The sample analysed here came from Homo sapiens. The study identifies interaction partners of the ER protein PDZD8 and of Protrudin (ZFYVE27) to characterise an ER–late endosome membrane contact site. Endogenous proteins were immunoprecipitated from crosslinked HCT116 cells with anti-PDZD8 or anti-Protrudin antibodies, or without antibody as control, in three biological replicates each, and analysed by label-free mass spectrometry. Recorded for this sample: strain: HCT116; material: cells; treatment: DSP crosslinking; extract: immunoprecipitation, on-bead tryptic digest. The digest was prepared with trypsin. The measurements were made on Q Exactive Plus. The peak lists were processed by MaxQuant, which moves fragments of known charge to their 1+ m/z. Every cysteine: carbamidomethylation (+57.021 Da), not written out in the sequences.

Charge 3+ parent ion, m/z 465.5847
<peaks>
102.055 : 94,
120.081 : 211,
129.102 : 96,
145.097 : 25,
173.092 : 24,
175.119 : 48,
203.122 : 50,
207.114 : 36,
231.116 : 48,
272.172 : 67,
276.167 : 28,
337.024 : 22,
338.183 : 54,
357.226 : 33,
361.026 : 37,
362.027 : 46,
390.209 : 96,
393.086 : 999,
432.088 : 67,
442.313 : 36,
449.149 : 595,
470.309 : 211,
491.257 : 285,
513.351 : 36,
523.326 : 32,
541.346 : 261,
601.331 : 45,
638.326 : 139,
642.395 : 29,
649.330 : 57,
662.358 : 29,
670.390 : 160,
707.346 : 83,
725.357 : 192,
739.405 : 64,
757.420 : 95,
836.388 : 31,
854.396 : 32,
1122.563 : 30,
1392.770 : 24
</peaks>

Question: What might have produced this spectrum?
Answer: RLSLAESFTNTR
Posterior probability: 0.99

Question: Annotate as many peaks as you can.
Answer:
175.119,y1
276.167,y2
390.209,y3
491.257,y4
638.326,y5
725.357,y6
854.396,y7
357.226,b3
470.309,b4
541.346,b5
670.390,b6
757.420,b7
707.346,y6-H2O
836.388,y7-H2O
739.405,b7-H2O
442.313,a4
513.351,a5
642.395,a6
102.055,imm. E
120.081,imm. F

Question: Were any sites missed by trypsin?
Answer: The missed-cleavage count is 1, with no cut after R1.

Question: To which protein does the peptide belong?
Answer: Trafficking kinesin-binding protein 1 (TRAK1, Q9UPV9), residues 717 to 728.